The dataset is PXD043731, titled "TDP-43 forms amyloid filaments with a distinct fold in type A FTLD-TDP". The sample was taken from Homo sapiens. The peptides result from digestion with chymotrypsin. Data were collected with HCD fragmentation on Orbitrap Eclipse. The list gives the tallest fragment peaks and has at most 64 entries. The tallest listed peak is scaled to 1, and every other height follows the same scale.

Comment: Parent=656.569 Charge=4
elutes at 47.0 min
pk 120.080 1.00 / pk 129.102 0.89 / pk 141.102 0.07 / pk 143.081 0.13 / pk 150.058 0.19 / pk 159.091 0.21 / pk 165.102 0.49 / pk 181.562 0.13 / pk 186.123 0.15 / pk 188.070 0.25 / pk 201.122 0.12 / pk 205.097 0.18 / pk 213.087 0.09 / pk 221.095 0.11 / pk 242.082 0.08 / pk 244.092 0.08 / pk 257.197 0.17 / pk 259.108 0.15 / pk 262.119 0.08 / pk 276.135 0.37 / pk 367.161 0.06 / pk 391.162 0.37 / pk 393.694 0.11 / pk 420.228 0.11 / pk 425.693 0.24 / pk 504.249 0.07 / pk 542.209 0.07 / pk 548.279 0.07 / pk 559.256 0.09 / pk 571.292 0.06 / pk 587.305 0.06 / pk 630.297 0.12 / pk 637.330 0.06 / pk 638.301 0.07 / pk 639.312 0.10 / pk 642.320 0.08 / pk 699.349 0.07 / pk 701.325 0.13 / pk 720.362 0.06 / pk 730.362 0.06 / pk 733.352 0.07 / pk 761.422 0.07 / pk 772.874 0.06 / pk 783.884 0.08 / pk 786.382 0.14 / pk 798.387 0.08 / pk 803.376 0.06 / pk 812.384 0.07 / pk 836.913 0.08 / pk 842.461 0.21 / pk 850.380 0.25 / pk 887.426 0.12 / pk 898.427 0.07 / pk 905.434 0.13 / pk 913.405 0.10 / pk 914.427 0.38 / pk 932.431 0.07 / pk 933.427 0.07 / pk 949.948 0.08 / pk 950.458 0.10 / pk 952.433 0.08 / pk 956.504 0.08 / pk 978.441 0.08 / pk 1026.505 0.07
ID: FQDIKKPAEDEWGKTPDAM(+15.99)KAAM
Est. probability: 98%
Not ruled out: -
Formula: C115H179N29O37S2; Matched intensity: 42%; From protein: Ferritin light chain (FTL, P02792); Position in protein: 79-101; Species: Homo sapiens; Measured neutral mass: 2622.247 Da; Termini: one end was not made by the enzyme; Order taken from the database: F1-Q2, P7-G13, P16-D17, A18-M19, K20-A21
Annotated peaks:
immonium F	120.080
y1	150.058
immonium W	159.091
y2	221.095
b2-NH3	259.108
b2	276.135
b3	391.162
y8-CH4SO++	393.694
y4	420.228
y8++	425.693
b4	504.249
int PAEDE	542.209
int PDAM(+15.99)K	559.256
y6	638.301
b11-H2O++	642.320
b13++	772.874
y8-CH4SO	786.382
b14++	836.913
y8	850.380
y9-CH4SO	887.426
y17++	932.431
y9-H2O	933.427